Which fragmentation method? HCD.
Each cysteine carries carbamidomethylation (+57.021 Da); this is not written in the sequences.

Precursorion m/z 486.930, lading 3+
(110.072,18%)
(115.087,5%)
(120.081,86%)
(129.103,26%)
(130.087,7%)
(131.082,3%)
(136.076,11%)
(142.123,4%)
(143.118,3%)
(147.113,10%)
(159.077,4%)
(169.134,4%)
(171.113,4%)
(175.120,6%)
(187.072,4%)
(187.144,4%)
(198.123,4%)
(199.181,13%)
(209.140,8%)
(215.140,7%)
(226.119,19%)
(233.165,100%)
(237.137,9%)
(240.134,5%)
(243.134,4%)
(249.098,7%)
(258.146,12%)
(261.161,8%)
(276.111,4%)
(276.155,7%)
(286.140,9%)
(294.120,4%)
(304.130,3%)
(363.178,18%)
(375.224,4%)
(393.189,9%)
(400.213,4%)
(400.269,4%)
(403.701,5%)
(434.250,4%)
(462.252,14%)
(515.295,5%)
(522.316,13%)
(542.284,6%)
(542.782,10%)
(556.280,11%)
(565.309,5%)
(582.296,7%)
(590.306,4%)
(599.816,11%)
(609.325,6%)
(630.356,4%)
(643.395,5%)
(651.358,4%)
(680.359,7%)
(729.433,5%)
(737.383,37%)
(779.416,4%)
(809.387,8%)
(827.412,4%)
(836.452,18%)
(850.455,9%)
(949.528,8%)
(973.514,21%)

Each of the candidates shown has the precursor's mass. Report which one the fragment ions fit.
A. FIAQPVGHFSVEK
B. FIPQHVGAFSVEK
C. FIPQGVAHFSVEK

Choice B (FIPQHVGAFSVEK).

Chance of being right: 99%
Fragment ions:
y1: 147.113
y2: 276.155
y3: 375.224
y4: 462.252
y5: 609.325
y6: 680.359
y7: 737.383
y8: 836.452
y9: 973.514
y11^2: 599.816
y11^3: 400.213
b2: 261.161
b7: 779.416
b8: 850.455
b10^2: 542.782
y1-H2O: 129.103
y1-NH3: 130.087
y2-H2O: 258.146
y10-H2O^2: 542.284
a2: 233.165
int PQ-CO: 198.123
int PQ: 226.119
int PQH: 363.178
int PQHVGA: 590.306
H immonium: 110.072
F immonium: 120.081